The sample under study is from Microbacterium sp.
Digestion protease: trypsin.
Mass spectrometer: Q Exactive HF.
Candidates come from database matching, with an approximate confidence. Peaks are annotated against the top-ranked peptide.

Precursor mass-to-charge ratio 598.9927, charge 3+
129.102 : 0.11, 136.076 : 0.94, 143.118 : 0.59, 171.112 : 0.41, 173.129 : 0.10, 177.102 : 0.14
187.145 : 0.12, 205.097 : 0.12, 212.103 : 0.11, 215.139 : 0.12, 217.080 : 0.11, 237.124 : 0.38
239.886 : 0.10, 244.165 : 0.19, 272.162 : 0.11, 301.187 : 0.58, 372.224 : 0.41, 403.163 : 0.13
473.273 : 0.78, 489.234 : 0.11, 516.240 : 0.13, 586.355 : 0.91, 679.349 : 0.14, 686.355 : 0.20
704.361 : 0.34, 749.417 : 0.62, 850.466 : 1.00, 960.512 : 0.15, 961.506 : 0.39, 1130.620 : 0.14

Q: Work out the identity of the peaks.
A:
ion	m/z
y1-18	129.102
immonium Y	136.076
a2	143.118
b2	171.112
int GF-28	177.102
int TL-28	187.145
int GF	205.097
int TL	215.139
int DT	217.080
y2	244.165
int TLG	272.162
y3	301.187
y4	372.224
y5	473.273
b5-18	516.240
y6	586.355
b7-18	686.355
b7	704.361
y7	749.417
y8	850.466
y9-18	960.512
y9-17	961.506
y11-18	1130.620

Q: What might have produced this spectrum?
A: IGFDTLGLQTYLTAGPK, 99%

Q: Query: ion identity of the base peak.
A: At m/z 850.466 the ion is y8, which denotes the last 8 residues (TYLTAGPK), charge 1+.

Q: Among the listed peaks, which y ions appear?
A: y2, y3, y4, y5, y6, y7 and y8.